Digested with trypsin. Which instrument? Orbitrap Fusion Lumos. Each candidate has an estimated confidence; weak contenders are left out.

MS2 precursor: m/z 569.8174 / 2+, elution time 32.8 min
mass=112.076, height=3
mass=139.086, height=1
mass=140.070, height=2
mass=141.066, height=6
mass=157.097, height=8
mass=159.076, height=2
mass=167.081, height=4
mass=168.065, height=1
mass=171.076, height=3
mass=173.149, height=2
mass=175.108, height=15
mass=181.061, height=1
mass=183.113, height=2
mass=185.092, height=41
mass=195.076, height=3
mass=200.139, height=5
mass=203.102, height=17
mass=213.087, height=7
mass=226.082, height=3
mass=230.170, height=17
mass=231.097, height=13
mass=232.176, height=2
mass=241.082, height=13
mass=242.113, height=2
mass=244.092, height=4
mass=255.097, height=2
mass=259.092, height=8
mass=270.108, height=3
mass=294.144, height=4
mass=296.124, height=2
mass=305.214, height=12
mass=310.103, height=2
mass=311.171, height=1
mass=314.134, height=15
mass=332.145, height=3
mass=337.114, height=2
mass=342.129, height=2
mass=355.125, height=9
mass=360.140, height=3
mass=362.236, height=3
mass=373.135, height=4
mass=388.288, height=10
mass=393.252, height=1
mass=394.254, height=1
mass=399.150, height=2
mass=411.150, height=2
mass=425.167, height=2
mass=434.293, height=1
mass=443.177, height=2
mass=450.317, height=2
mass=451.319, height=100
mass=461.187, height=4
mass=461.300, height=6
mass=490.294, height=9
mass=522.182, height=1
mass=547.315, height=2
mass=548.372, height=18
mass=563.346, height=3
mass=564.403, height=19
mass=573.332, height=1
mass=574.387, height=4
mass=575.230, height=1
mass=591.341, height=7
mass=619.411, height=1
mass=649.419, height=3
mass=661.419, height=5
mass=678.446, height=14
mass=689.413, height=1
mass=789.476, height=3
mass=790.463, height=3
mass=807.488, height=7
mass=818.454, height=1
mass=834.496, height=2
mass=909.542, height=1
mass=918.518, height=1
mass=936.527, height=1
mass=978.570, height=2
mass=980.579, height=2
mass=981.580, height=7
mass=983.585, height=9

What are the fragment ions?
451.319 y1, 564.403 y2, 678.446 y3, 807.488 y4, 936.527 y5, 203.102 b2, 332.145 b3, 461.187 b4, 575.230 b5, 434.293 y1-NH3, 661.419 y3-NH3, 789.476 y4-H2O, 790.463 y4-NH3, 918.518 y5-H2O, 185.092 b2-H2O, 314.134 b3-H2O, 443.177 b4-H2O, 175.108 a2, 213.087 internal TE-H2O, 226.082 internal EN-H2O, 231.097 internal TE, 241.082 internal EE-H2O, 244.092 internal EN, 259.092 internal EE, 342.129 internal TEE-H2O, 355.125 internal EEN-H2O, 360.140 internal TEE, 373.135 internal EEN, 305.214 tag ion

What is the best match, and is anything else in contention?
  TTEENIK(tmtpro) (almost certain, 98%)

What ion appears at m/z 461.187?
For m/z 461.187, the assignment is b4: the first 4 residues (TTEE), charge 1+.

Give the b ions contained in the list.
b2, b3, b4 and b5.